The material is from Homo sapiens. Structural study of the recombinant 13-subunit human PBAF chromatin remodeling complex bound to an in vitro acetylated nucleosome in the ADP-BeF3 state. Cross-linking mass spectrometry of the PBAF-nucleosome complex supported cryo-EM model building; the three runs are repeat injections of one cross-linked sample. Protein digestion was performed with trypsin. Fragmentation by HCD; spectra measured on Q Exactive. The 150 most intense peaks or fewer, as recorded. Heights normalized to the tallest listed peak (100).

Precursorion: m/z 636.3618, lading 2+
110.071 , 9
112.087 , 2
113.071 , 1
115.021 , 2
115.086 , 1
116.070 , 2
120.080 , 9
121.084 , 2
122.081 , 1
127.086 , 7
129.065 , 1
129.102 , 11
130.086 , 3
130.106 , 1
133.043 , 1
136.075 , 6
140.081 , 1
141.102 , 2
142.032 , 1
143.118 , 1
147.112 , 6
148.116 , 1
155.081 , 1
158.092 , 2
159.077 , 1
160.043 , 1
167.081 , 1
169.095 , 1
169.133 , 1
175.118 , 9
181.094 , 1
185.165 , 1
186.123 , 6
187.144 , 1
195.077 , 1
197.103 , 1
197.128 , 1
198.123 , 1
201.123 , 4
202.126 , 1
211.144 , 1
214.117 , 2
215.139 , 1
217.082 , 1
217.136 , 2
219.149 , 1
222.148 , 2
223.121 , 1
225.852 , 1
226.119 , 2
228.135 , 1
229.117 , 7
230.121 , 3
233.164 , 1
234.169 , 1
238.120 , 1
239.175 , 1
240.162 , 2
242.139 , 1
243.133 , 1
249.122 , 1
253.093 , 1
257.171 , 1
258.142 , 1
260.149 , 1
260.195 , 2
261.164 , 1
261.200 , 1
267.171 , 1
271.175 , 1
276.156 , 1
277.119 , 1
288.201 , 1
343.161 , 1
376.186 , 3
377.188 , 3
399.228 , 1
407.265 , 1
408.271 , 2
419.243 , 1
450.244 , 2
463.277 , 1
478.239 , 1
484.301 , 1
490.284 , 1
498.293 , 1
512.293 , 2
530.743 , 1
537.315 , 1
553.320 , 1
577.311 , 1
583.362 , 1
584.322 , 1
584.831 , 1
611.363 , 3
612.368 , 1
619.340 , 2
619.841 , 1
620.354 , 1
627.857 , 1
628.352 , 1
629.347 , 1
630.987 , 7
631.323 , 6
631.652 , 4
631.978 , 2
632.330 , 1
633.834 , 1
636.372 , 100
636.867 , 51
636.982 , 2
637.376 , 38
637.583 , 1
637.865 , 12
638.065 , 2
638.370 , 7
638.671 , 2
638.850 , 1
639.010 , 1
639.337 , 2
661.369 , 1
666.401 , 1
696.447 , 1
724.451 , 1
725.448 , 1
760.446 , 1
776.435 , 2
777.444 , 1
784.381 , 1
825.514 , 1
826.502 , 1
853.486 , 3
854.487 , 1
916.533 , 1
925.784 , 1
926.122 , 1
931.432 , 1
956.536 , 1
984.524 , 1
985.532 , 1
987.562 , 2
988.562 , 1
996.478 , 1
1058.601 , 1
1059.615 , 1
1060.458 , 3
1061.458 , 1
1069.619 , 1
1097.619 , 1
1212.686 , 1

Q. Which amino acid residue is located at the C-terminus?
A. R, arginine.

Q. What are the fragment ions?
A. {"175.118": "y1 +R", "288.201": "y2 +I", "419.243": "y3 +M", "661.369": "y5 +LE", "760.446": "y6 +V", "916.533": "y8 +GV", "987.562": "y9 +A", "1058.601": "y10 +A", "512.293": "b5", "611.363": "b6 +V", "724.451": "b7 +L", "853.486": "b8 +E", "984.524": "b9 +M", "1097.619": "b10 +I", "158.092": "y1-17", "271.175": "y2-17", "257.171": "a2", "484.301": "a5", "583.362": "a6", "696.447": "a7", "956.536": "a9", "1069.619": "a10", "627.857": "precursor-17^2", "112.087": "imm. R-17", "612.368": "b6+i", "725.448": "b7+i", "854.487": "b8+i", "985.532": "b9+i", "988.562": "y9+i"}

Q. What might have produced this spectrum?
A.
#1 (cam)-RAAGVVLEMIR 85%

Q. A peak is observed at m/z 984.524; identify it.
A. At m/z 984.524: b9, corresponding to the first 9 residues (RAAGVVLEM), charge 1+.

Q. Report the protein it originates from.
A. RuvB-like 2 (RUVBL2, Q9Y230), residues 54 to 64.

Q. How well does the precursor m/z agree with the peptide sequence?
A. -7.0 ppm, based on a calculated m/z of 636.3663.

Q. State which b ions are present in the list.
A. b5, b6, b7, b8, b9 and b10.